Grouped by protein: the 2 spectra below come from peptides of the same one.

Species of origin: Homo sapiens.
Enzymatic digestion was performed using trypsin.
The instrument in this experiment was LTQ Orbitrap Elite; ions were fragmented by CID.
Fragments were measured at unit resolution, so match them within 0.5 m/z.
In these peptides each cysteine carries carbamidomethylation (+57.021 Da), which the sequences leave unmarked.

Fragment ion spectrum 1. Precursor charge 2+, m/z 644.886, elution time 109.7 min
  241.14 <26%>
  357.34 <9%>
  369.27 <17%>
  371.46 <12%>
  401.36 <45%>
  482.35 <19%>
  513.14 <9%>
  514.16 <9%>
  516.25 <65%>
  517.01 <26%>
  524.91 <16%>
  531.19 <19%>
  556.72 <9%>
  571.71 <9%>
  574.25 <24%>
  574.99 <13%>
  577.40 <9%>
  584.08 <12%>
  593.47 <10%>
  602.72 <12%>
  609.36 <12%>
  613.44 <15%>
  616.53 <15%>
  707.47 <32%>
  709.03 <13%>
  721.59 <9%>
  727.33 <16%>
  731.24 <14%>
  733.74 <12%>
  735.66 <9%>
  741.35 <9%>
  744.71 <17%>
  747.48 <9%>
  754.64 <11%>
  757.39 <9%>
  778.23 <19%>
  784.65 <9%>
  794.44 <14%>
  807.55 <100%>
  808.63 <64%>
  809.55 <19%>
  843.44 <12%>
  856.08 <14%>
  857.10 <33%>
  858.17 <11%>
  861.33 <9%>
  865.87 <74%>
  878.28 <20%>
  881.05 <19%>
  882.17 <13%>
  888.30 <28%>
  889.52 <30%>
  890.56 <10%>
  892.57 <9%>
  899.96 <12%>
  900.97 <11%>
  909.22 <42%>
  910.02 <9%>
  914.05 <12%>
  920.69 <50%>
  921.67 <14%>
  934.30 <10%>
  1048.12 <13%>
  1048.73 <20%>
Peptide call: [Formyl]-IVQIYKDLLR (confidence 0.85)
Fragment annotation: 241.14 = b2; 369.27 = b3; 401.36 = y3; 482.35 = b4; 516.25 = y4; 524.91 = y8^2; 807.55 = y6; 808.63 = y6 iso1; 920.69 = y7; 921.67 = y7 iso1; 1048.73 = y8

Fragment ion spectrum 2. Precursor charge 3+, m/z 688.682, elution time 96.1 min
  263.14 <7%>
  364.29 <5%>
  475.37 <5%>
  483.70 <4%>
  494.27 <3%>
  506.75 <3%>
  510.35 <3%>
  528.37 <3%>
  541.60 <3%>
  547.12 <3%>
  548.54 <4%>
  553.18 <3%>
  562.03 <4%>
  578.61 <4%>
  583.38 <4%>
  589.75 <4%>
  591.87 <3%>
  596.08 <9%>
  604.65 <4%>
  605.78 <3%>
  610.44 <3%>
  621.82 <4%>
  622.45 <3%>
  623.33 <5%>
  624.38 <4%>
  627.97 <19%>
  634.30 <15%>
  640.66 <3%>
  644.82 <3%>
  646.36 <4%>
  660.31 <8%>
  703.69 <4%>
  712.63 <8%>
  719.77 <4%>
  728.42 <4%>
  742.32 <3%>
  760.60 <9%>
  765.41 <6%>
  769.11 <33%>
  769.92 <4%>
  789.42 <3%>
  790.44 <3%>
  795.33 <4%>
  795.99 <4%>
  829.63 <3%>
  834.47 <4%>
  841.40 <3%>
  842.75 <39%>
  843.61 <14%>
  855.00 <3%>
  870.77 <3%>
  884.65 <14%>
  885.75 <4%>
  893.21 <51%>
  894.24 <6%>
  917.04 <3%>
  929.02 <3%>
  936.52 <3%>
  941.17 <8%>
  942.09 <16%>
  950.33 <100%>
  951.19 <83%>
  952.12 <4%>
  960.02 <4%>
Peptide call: LKHELTDEELQSLFTNF (confidence 0.99)
Fragment annotation: 528.37 = y4; 596.08 = b10-H2O^2 or b15^3; 623.33 = y5-H2O; 728.42 = y6; 769.11 = b13^2; 842.75 = b14^2; 893.21 = b15^2; 941.17 = b16-H2O^2; 950.33 = b16^2

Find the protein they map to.
Afamin (AFM, P43652).

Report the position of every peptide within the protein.
IVQIYKDLLR (373-382), LKHELTDEELQSLFTNF (557-573).

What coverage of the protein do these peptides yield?
27 of its 599 residues (5%).